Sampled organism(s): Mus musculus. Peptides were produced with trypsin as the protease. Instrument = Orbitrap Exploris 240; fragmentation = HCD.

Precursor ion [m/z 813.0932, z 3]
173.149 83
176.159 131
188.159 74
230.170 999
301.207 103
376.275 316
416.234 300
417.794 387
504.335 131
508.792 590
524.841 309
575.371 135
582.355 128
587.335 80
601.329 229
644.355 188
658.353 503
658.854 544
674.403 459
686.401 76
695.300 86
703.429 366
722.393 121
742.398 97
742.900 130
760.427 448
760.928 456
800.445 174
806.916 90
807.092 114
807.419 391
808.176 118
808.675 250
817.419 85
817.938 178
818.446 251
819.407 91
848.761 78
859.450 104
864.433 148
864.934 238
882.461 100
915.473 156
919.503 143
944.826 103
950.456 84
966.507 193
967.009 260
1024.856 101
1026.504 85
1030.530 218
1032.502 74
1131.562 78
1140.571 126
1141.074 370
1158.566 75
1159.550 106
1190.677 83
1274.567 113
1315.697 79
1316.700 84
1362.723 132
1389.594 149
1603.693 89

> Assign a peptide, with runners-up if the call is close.
[+229.1629]-RVAEDDEDDDVDTK[+229.1629]K[+229.1629] (99%)

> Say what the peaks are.
cleaved tag 230.170, y1 376.275, y3++ 417.794, y5++ 524.841, y6++ 582.355, b10++ 695.300, b5 800.445, precursor-H2O+++ 807.092, precursor-NH3+++ 807.419, b6 915.473, y14++ 1026.504, b8 1159.550, b9 1274.567, b10 1389.594, b12 1603.693

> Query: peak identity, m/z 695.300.
m/z 695.300 is due to b10++, that is, the first 10 residues (RVAEDDEDDD), charge 2+.

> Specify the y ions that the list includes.
y1, y3, y5, y6 and y14.

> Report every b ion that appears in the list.
b5, b6, b8, b9, b10 and b12.

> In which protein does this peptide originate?
Prothymosin alpha (Ptma, P26350), residues 90 to 104 (shared; other genes: 1).